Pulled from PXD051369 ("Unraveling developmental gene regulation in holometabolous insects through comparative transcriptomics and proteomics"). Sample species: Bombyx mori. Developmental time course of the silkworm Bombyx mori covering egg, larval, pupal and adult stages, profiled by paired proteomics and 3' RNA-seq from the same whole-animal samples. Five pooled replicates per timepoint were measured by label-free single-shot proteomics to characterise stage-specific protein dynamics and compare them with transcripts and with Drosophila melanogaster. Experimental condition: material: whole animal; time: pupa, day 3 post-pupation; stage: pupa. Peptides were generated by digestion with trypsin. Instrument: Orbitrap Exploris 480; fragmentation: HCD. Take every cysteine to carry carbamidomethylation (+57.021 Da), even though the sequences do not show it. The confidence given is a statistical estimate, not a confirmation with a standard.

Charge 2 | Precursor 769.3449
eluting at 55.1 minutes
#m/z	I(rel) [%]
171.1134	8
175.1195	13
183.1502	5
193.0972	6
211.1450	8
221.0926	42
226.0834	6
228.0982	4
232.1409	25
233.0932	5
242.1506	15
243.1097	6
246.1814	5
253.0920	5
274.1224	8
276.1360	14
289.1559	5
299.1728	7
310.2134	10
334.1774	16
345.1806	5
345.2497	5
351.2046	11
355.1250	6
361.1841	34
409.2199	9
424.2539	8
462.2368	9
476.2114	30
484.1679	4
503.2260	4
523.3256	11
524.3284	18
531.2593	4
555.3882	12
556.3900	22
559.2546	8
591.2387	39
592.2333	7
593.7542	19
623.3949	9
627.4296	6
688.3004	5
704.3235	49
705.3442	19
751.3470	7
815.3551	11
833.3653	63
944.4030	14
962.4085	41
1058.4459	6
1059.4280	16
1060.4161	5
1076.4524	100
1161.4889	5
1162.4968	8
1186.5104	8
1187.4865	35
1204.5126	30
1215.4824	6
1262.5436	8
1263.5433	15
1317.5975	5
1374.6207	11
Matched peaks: 1076.45 -> y9 | 833.37 -> y7 | 704.32 -> y6 | 221.09 -> b2 | 962.41 -> y8 | 591.24 -> y5 | 1187.49 -> y10-NH3 | 361.18 -> y3 | 1204.51 -> y10 | 476.21 -> y4 | 232.14 -> y2 | 593.75 -> y10-H2O++ | 1059.43 -> y9-NH3 | 334.18 -> b3 | 242.15 -> int(LQ) | 944.40 -> y8-H2O | 175.12 -> y1 | 1374.62 -> y12 | 815.36 -> y7-H2O | 462.24 -> b4 | 171.11 -> int(GL) | 1186.51 -> y10-H2O | 559.25 -> b5-NH3 | 299.17 -> int(GLQ) | 193.10 -> a2 | 243.11 -> int(QN) | 1058.45 -> y9-H2O | 688.30 -> b6-NH3 | 1317.60 -> y11
Possible sequences:
1) YGLQNEELDDEGR (confidence 99%)
Mods: none
Calculated mass: 1536.6692 Da
Share of listed intensity explained: 70%
Bonds covered: 12 of 12
From protein: DNA-(apurinic or apyrimidinic site) endonuclease (101739740, A0A8R1WKP2)
Residues: 451-463
Species: Bombyx mori